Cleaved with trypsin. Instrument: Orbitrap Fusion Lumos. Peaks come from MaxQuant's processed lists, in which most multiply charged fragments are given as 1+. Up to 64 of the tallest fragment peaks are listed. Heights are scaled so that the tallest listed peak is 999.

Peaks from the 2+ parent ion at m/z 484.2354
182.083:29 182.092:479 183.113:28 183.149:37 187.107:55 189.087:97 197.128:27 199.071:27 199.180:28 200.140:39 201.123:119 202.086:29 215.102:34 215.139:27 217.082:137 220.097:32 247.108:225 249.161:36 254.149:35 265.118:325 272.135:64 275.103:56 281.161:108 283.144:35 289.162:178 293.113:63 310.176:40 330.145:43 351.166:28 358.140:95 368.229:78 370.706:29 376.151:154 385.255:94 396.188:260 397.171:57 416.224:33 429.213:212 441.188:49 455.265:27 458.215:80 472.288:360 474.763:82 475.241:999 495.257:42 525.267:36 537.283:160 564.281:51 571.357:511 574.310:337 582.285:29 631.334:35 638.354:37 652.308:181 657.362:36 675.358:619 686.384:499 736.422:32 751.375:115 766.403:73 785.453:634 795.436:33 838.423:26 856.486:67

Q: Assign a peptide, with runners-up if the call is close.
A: EYTVWNR
Estimated probability: 0.99

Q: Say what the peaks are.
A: y2 289.162 | y3 475.241 | y4 574.310 | y5 675.358 | y6 838.423 | b2 293.113 | y2-17 272.135 | y3-17 458.215 | b2-18 275.103 | b3-18 376.151 | a2 265.118

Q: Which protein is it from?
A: Kelch repeat-containing protein 1 (KEL1, P38853), residues 109 to 115.

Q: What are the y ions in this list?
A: y2, y3, y4, y5 and y6.

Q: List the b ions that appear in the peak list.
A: b2.

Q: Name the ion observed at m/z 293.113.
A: m/z 293.113 represents b2, namely the first 2 residues (EY), charge 1+.